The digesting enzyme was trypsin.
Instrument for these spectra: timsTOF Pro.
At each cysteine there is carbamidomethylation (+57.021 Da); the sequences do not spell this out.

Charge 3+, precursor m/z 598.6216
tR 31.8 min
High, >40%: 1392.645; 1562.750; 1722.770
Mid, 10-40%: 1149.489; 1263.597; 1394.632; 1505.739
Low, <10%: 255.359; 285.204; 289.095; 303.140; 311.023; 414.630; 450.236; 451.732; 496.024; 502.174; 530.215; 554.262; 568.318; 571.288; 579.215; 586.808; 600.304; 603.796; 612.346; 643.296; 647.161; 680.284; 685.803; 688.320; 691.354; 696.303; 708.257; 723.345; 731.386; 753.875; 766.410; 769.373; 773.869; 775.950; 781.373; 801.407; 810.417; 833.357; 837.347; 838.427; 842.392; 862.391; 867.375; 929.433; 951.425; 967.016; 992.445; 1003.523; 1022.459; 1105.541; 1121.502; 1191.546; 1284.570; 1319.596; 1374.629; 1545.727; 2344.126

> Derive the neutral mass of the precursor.
1792.843 Da, calculated as (m/z − 1.00728) × 3.

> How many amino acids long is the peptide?
16 residues long.

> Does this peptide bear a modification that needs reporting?
No, none.

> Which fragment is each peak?
y5 (696.303) | y8 +PGT (951.425) | y9²⁺ +R (554.262) | y10²⁺ +V (603.796) | y11 +G (1263.597) | y12 +E (1392.645) | y13 +I (1505.739) | y14 +G (1562.750) | y15 +C (1722.770) | b3 +ACG (289.095) | y7-NH3 (837.347) | y12-H2O (1374.629) | y12-NH3²⁺ (688.320) | y14-NH3 (1545.727) | int. PGTYC (579.215) | int. PGTYCE (708.257)

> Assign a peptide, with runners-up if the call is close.
1) ACGIEGVRPGTYCEPK (fairly high)

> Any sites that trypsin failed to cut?
Zero missed sites.

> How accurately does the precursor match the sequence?
Since the calculated m/z is 598.6152, the error works out to +10.8 ppm.

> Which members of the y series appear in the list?
y5, y8, y9, y10, y11, y12, y13, y14 and y15.